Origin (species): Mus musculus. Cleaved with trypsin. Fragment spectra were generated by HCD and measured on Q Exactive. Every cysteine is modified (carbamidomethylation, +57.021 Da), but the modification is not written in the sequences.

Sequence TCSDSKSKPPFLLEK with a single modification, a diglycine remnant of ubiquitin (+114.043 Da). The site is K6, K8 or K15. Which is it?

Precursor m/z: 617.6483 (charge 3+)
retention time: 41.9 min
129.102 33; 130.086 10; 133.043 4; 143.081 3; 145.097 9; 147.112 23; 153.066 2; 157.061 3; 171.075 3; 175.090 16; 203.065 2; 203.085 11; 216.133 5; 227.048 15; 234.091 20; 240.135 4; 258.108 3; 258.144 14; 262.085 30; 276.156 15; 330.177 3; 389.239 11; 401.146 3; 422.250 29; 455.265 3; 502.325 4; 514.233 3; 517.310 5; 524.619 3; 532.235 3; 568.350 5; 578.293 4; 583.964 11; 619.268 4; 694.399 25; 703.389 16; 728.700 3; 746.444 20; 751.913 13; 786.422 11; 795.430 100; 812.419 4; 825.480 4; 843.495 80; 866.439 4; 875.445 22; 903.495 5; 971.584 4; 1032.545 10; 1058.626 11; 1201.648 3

Ion(s) y8 at 971.584 and y9 at 1058.626: match for K6, no match for K8. Ion(s) y1 at 147.112, y7(2+) at 422.250 and y7 at 843.495: match for K6, no match for K15. The site turns out to be K6: TCSDSK[GG]SKPPFLLEK.

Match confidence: high
Interpreted peaks: 795.430 = y13(2+), 843.495 = y7, 129.102 = y1-H2O, 262.085 = b2, 422.250 = y7(2+), 694.399 = y11(2+), 147.112 = y1, 875.445 = y14(2+), 746.444 = y6, 234.091 = a2, 276.156 = y2, 258.144 = y2-H2O, 751.913 = y12(2+), 786.422 = y13-H2O(2+), 389.239 = y3, 583.964 = y14(3+), 1058.626 = y9, 130.086 = y1-NH3, 568.350 = internal-PPFLL, 216.133 = internal-SK, 502.325 = y4, 971.584 = y8, 866.439 = y14-H2O(2+), 825.480 = y7-H2O, 133.043 = immonium C(cam), 455.265 = internal-PPFL, 330.177 = internal-SK[GG], 532.235 = internal-SDSK[GG], 203.065 = internal-SD